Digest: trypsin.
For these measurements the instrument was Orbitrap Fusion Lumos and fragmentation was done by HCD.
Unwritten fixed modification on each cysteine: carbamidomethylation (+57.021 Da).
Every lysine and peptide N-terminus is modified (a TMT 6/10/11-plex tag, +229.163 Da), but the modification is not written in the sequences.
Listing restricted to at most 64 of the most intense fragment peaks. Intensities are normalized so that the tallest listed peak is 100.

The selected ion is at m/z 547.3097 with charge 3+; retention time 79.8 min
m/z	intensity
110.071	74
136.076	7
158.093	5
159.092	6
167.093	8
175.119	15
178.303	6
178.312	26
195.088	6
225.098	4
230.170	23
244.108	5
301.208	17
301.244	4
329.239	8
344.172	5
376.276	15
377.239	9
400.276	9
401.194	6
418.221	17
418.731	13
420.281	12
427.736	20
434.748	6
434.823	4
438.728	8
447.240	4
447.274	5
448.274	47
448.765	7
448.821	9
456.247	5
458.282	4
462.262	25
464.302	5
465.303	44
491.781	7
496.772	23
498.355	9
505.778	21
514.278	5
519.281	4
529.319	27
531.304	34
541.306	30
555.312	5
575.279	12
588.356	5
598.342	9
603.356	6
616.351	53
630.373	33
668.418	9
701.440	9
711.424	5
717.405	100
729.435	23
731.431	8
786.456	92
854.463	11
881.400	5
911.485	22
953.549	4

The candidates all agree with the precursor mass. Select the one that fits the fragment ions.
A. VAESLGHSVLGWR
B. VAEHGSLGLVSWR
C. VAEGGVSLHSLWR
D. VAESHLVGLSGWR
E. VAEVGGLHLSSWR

A, namely VAESLGHSVLGWR.

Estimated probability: 99%
Labelled peaks:
ion	m/z
imm H	110.071
y1-NH3	158.093
imm W	159.092
internal GH-CO	167.093
y1	175.119
internal GH	195.088
internal HS	225.098
cleaved tag	230.170
internal GW	244.108
a1	301.244
b1	329.239
y2-NH3	344.172
b2	400.276
y3-NH3	401.194
y3	418.221
y7-H2O(2+)	418.731
y7(2+)	427.736
y8-H2O(2+)	447.240
y8(2+)	456.247
b7(2+)	462.262
b8-H2O(2+)	496.772
b8(2+)	505.778
y4-NH3	514.278
b3	529.319
y4	531.304
precursor-H2O(3+)	541.306
b9(2+)	555.312
a4	588.356
b4-H2O	598.342
b4	616.351
y5	630.373
a5	701.440
b5-H2O	711.424
y6	717.405
b5	729.435
b6	786.456
y7	854.463
y8	911.485